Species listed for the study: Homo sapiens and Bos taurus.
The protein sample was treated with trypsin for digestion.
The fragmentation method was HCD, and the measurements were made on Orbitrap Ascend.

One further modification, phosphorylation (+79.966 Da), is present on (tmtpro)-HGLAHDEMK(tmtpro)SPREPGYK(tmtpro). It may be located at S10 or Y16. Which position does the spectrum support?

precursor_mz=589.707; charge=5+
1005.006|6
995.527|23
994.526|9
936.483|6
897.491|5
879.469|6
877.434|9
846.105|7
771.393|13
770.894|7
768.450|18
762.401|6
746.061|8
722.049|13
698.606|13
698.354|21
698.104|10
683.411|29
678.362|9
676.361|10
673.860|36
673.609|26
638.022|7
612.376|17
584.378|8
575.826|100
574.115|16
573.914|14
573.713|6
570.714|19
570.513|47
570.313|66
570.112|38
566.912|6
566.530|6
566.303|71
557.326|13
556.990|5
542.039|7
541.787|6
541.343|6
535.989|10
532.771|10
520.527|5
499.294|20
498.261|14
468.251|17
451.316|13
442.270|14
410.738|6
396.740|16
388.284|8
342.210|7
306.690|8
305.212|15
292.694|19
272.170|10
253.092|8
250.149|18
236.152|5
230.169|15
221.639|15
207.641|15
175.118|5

The modification sits at S10, so the peptide is (tmtpro)-HGLAHDEMK(tmtpro)S(ph)PREPGYK(tmtpro). Looking at y7(2+) at 575.826 and y4 at 768.450, the match is with S10, not with Y16.

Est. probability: 0.99
Peak assignments: {"221.639": "b1(2+)", "250.149": "b2(2+)", "305.212": "intact tag", "306.690": "b3(2+)", "342.210": "b4(2+)", "410.738": "b5(2+)", "442.270": "b1", "451.316": "y1", "468.251": "b6(2+)", "499.294": "b2", "532.771": "b7(2+)", "570.112": "parent-98(5+)", "570.313": "parent-98(5+) iso1", "570.513": "parent-98(5+) iso2", "570.714": "parent-98(5+) iso3", "575.826": "y7(2+)", "584.378": "a3", "612.376": "b3", "683.411": "b4", "768.450": "y4", "897.491": "y5"}